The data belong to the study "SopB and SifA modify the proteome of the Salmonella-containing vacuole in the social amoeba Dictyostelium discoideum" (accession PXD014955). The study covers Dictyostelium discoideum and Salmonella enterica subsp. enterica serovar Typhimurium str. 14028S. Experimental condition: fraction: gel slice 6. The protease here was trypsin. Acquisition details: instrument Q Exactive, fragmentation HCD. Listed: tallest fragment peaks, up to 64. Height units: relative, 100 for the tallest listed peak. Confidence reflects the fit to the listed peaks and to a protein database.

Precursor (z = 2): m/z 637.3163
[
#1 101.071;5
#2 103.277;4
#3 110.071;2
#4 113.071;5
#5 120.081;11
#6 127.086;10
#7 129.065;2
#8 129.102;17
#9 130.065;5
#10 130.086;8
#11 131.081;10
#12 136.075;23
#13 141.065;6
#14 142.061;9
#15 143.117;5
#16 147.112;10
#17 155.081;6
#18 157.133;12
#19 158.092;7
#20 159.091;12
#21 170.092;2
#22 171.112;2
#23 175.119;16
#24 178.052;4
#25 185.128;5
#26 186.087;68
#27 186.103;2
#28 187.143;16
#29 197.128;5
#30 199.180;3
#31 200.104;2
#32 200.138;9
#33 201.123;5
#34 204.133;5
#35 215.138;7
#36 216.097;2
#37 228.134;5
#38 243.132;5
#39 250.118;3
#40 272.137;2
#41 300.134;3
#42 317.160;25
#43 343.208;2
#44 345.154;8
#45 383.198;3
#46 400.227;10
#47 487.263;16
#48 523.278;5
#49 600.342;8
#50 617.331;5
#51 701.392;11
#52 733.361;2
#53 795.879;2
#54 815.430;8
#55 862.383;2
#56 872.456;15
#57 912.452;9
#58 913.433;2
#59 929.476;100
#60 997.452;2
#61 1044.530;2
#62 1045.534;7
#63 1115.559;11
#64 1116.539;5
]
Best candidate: (cam)-TWGGNTLSGPAR 80%; alternatively something unlisted 20%
Fragment annotation: y10 (929.476); a2 (317.160); int(TL-CO) (187.143); y5 (487.263); y1 (175.119); y9 (872.456); immonium W (159.091); y11 (1115.559); y7 (701.392); y4 (400.227); int(GP-CO) (127.086); a1 (131.081); y10-NH3 (912.452); b2 (345.154); y8 (815.430); y6 (600.342); y1-NH3 (158.092); int(TL) (215.138); int(GP) (155.081); int(TL-H2O) (197.128); int(LS) (201.123); y4-NH3 (383.198); int(NT) (216.097); y3 (343.208)